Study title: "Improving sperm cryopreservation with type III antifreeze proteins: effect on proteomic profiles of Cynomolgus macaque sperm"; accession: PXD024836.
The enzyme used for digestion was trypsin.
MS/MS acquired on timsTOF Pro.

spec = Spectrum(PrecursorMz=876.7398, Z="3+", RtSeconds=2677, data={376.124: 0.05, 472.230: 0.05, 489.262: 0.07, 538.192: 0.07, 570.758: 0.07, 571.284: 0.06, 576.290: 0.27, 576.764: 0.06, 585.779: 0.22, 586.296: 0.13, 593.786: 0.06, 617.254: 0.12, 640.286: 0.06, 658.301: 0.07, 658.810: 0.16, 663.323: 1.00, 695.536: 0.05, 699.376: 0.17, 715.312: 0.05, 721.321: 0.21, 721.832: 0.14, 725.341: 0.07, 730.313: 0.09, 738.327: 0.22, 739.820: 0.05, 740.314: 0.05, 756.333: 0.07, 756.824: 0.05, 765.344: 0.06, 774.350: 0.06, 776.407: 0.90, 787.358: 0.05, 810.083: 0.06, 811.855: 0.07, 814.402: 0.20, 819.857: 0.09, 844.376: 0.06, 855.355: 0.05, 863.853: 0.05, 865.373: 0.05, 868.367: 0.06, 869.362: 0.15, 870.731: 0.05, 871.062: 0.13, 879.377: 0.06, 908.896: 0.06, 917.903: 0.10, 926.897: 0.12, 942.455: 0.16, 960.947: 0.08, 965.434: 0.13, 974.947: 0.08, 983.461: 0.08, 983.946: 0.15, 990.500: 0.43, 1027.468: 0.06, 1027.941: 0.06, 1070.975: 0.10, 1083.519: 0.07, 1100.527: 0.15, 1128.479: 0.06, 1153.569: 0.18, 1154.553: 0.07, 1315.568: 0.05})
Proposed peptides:
1) FTSHLLDQGTSQC[Carbamidomethyl]YDVLSSDVQK [very strong, 99%]
Modifications: carbamidomethylation on C13
Monoisotopic mass: 2627.2173 Da
Bond coverage: 12 of 22
Measured neutral mass: 2627.198 Da
Annotated peaks: 376.124: int(SQC[Carbamidomethyl]), 472.230: y4-NH3, 489.262: y4, 538.192: int(C[Carbamidomethyl]YDV), 576.290: y5, 586.296: b5, 663.323: y6, 699.376: b6, 721.321: y12 2+, 738.327: b13 2+, 756.333: y13-NH3 2+, 776.407: y7, 814.402: b7, 819.857: b14 2+, 868.367: b15-H2O 2+, 870.731: precursor-H2O 3+, 871.062: precursor-NH3 3+, 917.903: b16-H2O 2+, 926.897: b16 2+, 942.455: b8, 990.500: y9, 1100.527: b10, 1153.569: y10